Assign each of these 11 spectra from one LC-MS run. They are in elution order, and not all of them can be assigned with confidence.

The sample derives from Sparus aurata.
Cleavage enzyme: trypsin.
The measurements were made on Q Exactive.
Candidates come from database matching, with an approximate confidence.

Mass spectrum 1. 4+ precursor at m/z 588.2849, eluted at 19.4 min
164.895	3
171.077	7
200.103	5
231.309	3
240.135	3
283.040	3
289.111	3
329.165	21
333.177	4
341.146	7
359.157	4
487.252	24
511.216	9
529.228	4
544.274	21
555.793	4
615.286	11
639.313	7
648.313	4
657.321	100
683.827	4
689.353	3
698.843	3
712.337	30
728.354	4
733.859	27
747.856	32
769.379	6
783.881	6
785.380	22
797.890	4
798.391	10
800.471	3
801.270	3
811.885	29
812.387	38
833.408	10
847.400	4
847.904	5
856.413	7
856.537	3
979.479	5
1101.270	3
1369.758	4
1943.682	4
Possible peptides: {"GGRGETGPAGRP(ox)GEAGAAGAP(ox)GPGGEK": "40%", "another sequence or form": "60%"}
Assignments:
internal P(ox)G 171.077
internal AGA 200.103
y7(2+) 329.165
y3 333.177
internal PGGE 341.146
y5 487.252
internal P(ox)GPGGE 511.216
y6 544.274
b7 615.286
y7-H2O 639.313
b14(2+) 648.313
y7 657.321
b15(2+) 683.827
b8 712.337
y8 728.354
b17(2+) 747.856
y9 785.380
b19(2+) 811.885
b19(2+) 13C 812.387
b20(2+) 847.400
b20(2+) 13C 847.904
y10 856.413
b11-NH3 979.479

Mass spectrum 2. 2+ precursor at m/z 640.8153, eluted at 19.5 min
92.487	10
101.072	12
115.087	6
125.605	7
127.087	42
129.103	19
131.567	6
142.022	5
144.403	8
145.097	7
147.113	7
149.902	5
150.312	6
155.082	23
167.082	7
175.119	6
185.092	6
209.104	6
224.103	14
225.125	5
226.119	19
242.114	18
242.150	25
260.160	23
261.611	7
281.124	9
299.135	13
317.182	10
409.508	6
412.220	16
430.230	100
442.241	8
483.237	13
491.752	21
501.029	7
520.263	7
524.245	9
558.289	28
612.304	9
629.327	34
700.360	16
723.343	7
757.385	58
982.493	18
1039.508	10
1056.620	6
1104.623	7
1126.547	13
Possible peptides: {"GPSGPQGAAGAP(ox)GP(ox)K": "90%"}
Precursor error: +0.3 ppm; Backbone bonds with an ion: 12 of 14
Assignments:
imm Q 101.072
a2 127.087
y1-H2O 129.103
y1 147.113
b2 155.082
internal PS-H2O 167.082
internal PS 185.092
b3-H2O 224.103
internal PQ 226.119
b3 242.114
y2-H2O 242.150
y2 260.160
b4-H2O 281.124
b4 299.135
y3 317.182
y4-H2O 412.220
y4 430.230
y11-NH3(2+) 483.237
y11(2+) 491.752
y12(2+) 520.263
b6 524.245
y6 558.289
y14(2+) 612.304
y7 629.327
y8 700.360
b9 723.343
y9 757.385
y11 982.493
y12 1039.508
y13 1126.547

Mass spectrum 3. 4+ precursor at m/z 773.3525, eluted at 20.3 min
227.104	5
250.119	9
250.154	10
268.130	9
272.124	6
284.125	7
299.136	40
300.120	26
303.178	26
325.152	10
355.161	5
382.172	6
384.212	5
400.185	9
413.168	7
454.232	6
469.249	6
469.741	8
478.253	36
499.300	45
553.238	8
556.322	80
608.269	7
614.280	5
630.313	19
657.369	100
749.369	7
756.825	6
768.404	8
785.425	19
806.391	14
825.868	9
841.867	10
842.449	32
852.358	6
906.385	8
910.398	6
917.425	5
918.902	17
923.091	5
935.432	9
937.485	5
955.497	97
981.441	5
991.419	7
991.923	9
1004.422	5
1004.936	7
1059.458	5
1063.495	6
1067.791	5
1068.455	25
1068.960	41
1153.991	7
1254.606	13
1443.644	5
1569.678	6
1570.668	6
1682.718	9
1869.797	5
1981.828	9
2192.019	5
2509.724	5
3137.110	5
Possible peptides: {"GP(ox)PGP(ox)P(ox)GPP(ox)GSQGHTGHAGEP(ox)GEP(ox)GQTGPVGAR": "30%", "another sequence or form": "70%"}
Assignments:
internal P(ox)P(ox) 227.104
b3-H2O 250.119
y5(2+) 250.154
b3 268.130
internal GP(ox)P(ox) 284.125
internal P(ox)GQ 299.136
internal GEP(ox) 300.120
y3 303.178
b4 325.152
internal PP(ox)GS 355.161
y8-H2O(2+) 384.212
internal P(ox)GQT 400.185
internal P(ox)GEP(ox) 413.168
y10-H2O(2+) 469.249
y10-NH3(2+) 469.741
y10(2+) 478.253
y5 499.300
y6 556.322
b7 608.269
y7 657.369
y8-NH3 768.404
y8 785.425
b18(2+) 825.868
y9 842.449
b20(2+) 918.902
y10-H2O 937.485
y10 955.497
b23-H2O(2+) 1059.458
b23(2+) 1068.455
b23(2+) 13C 1068.960
y13 1254.606

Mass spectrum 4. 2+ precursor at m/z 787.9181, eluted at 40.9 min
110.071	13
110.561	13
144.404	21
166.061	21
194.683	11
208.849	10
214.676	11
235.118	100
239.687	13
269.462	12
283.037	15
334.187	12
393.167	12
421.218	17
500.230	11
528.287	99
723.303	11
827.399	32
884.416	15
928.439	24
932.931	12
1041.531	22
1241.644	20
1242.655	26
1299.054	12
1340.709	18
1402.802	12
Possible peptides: {"PHVSIITPSDPQQR": "99%"}
Precursor error: +0.2 ppm; Backbone bonds with an ion: 7 of 13
Assignments:
imm H 110.071
b2 235.118
b3 334.187
b4 421.218
y4 528.287
y7 827.399
y8 928.439
y9 1041.531
y11 1241.644
y11 13C 1242.655
y12 1340.709

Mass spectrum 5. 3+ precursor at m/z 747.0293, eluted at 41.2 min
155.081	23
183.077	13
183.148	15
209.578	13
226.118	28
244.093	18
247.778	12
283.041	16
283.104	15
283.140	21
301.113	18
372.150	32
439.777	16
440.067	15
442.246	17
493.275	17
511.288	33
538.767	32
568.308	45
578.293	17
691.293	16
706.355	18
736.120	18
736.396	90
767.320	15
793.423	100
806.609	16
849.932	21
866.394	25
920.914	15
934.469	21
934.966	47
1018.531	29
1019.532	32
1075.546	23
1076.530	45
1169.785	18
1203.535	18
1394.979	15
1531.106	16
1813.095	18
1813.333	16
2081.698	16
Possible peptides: {"GDAGAP(ox)GPGGPVGASGPQGPAGPP(ox)GPK": "15%", "GDAGAPGP(ox)GGPVGASGPQGPAGPP(ox)GPK": "15%", "another sequence or form": "70%"}
These differ only in where the modification sits.
Assignments, taking the likeliest candidate:
internal GP 155.081
internal PQ 226.118
b3 244.093
b4-H2O 283.104
internal GPQ 283.140
b4 301.113
b5 372.150
y5 511.288
y6 568.308
y8 736.396
y9 793.423
y22(2+) 934.469
y22(2+) 13C 934.966
y11 1018.531
y11 13C 1019.532
y12 1075.546
b16-H2O 1203.535

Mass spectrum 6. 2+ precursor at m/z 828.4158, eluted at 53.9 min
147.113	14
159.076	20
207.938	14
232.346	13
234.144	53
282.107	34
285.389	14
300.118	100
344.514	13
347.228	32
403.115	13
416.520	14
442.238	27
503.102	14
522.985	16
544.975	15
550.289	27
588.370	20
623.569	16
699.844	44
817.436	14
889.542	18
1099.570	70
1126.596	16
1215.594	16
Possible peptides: {"TGVPSDPANNN(deam)GALISK": "90%", "TGVPSDPANN(deam)NGALISK": "5%"}
These differ only in where the modification sits.
Precursor error: +0.5 ppm; Backbone bonds with an ion: 8 of 16
Assignments, taking the likeliest candidate:
y1 147.113
b2 159.076
y2 234.144
internal PSD-H2O 282.107
internal PSD 300.118
y3 347.228
y11(2+) 550.289
y6 588.370
y14(2+) 699.844
y8 817.436
y11 1099.570

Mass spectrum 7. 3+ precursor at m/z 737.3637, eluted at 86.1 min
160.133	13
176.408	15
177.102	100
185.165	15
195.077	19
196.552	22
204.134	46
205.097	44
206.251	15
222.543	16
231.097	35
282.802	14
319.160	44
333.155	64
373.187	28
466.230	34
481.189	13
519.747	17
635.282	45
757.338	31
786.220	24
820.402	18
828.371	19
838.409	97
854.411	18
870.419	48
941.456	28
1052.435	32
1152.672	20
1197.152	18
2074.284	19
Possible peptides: {"GFQVAPEHHNAAIPFQFN(deam)GK": "90%"}
Precursor error: -0.5 ppm; Backbone bonds with an ion: 7 of 19
Assignments:
a2 177.102
y2 204.134
b2 205.097
y3 319.160
b3 333.155
internal PFQ 373.187
y4 466.230
internal PFQFN(deam) 635.282
y7 838.409
y15(2+) 854.411

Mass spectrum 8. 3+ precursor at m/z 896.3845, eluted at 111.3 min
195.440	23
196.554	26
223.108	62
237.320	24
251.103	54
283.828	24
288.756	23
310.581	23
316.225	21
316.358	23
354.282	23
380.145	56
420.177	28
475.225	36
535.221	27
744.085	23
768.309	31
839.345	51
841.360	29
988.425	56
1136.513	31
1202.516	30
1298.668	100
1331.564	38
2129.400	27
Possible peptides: {"HQN(deam)GGAMAAETSTVEDVFDDTYAEK": "85%", "another sequence or form": "15%"}
Precursor error: -0.9 ppm; Backbone bonds with an ion: 7 of 24
Assignments:
internal DTY 380.145
b9(2+) 420.177
b11(2+) 535.221
b8 768.309
b9 839.345
y7 841.360
y8 988.425
y10 1202.516
y11 1331.564

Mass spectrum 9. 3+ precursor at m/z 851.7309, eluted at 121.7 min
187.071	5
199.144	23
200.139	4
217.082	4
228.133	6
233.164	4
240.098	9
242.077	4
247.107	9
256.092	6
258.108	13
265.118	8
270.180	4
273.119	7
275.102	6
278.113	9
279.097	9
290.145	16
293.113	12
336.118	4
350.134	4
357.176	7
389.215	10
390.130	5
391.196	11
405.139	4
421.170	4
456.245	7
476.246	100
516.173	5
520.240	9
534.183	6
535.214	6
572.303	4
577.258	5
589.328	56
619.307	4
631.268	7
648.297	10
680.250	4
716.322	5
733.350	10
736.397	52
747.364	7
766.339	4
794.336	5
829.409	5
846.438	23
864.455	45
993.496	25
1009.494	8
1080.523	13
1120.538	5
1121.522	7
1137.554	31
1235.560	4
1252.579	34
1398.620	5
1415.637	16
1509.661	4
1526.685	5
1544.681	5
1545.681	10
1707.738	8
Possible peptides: {"VVAGEYNLYEYDGSEQFISVDR": "75%", "another sequence or form": "25%"}
Assignments:
internal GE 187.071
b2 199.144
internal NL-CO 200.139
internal SE 217.082
internal NL 228.133
internal EQ-H2O 240.098
internal EQ 258.108
internal EY-CO 265.118
b3 270.180
y2-NH3 273.119
internal EY-H2O 275.102
internal YN 278.113
internal YD 279.097
y2 290.145
internal EY 293.113
internal YDG 336.118
internal GEY 350.134
internal VAGE 357.176
y3 389.215
internal YNL 391.196
internal AGEY 421.170
b5 456.245
y4 476.246
internal EYNL 520.240
y5-NH3 572.303
y5 589.328
b6 619.307
b7-NH3 716.322
b7 733.350
y6 736.397
b8-NH3 829.409
b8 846.438
y7 864.455
y8 993.496
b9 1009.494
y9 1080.523
b10-H2O 1120.538
b10-NH3 1121.522
y10 1137.554
y11-NH3 1235.560
y11 1252.579
b12-H2O 1398.620
y12 1415.637
y13-H2O 1526.685
y13 1544.681
y14 1707.738

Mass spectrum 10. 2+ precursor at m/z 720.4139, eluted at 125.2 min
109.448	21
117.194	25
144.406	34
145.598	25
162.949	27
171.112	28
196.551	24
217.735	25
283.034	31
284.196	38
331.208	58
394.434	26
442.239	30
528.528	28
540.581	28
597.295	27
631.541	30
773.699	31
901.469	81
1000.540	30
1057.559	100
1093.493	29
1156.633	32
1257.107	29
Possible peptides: {"LGLVGVNLDLN(deam)GVR": "90%"}
Precursor error: -0.8 ppm; Backbone bonds with an ion: 6 of 13
Assignments:
b2 171.112
b3 284.196
y3 331.208
y8-H2O(2+) 442.239
y8 901.469
y9 1000.540
y10 1057.559
y11 1156.633

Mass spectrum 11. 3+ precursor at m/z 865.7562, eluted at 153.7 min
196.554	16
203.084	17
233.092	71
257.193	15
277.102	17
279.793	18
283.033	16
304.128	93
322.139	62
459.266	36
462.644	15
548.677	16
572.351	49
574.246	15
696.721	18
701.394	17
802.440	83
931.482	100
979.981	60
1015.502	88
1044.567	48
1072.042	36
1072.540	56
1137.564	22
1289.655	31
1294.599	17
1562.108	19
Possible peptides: no peptide assigned